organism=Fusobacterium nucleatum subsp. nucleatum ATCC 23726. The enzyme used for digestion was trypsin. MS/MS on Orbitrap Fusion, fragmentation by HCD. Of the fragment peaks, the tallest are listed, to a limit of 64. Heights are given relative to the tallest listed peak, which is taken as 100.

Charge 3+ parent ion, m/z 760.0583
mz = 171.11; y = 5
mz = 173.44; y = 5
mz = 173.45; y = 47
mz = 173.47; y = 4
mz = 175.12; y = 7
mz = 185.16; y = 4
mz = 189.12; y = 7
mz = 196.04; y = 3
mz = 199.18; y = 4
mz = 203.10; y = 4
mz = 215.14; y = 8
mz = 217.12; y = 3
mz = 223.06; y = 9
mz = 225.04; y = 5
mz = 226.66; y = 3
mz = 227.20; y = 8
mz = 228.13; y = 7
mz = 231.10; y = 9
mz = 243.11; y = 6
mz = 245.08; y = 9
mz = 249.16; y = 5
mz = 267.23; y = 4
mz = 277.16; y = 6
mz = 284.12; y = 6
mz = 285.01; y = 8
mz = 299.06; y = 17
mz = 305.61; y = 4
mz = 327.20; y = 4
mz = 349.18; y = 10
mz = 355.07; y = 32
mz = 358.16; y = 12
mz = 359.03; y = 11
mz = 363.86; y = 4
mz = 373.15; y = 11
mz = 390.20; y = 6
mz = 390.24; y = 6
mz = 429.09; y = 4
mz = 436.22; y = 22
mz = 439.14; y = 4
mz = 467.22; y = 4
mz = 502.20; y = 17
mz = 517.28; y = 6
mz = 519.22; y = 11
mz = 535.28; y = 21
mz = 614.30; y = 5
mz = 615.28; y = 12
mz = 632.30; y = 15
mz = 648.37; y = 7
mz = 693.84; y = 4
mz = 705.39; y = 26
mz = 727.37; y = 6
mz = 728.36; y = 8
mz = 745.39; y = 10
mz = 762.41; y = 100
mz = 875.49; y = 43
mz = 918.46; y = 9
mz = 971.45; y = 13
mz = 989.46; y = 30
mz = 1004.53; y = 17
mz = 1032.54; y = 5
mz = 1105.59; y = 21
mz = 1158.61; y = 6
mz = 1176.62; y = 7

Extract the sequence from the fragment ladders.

The precursor sits at m/z 760.0583 with charge 3+, so the neutral mass is 2277.153 Da.

y-ion series, C-terminus onward, starting at 19.018 (water plus a proton):
y1 175.12: +156.10 = R
y3 349.18: +174.06 = perhaps S + S
y4 436.22: +87.04 = S
y5 535.28: +99.06 = V
y6 648.37: +113.09 = L/I
y7 705.39: +57.02 = G
y8 762.41: +57.02 = G
y9 875.49: +113.08 = L/I
y10 1004.53: +129.04 = E
y11 1105.59: +101.06 = T
y12 1176.62: +71.03 = A
Last y -> MH+ (whole peptide): 1101.54 = a stretch that the mass alone does not identify

b ladder from the N-terminus, baseline proton = 1.007:
b2 243.11: +242.10 = tentatively N + Q, order unknown
b4 519.22: +276.11 = tentatively E + F, order unknown
b5 632.30: +113.08 = L/I
b6 745.39: +113.09 = L/I
b8 989.46: +244.07 = tentatively D + E, or M(+15.99) + P, order unknown

Joining the ladders at b 989.46 and y 1176.62: 113.09 = L/I

The steps fix {242.10}{276.11}LL{244.07}LATELGGLVS{174.06}R, where a mass stands for residues that they leave open. I and L are not distinguished.

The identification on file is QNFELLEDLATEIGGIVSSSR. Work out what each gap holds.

QN accounts for the 242.10 gap (calc. 242.102).
FE accounts for the 276.11 gap (calc. 276.111).
ED accounts for the 244.07 gap (calc. 244.070).
SS accounts for the 174.06 gap (calc. 174.064).
Its calculated mass is 2277.149 Da, and the precursor gives 2277.153.

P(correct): 99%
Peak labels:
171.11  int IG
175.12  y1+
203.10  int TE-CO
228.13  int IGG
231.10  int TE
243.11  b2+
245.08  int ED
327.20  int GGIV
349.18  y3+
358.16  int LED
373.15  b3-NH3+
390.20  int FEL
436.22  y4+
502.20  b4-NH3+
517.28  y5-H2O+
519.22  b4+
535.28  y5+
614.30  b5-H2O+
615.28  b5-NH3+
632.30  b5+
648.37  y6+
705.39  y7+
728.36  b6-NH3+
745.39  b6+
762.41  y8+
875.49  y9+
971.45  b8-H2O+
989.46  b8+
1004.53  y10+
1105.59  y11+
1158.61  y12-H2O+
1176.62  y12+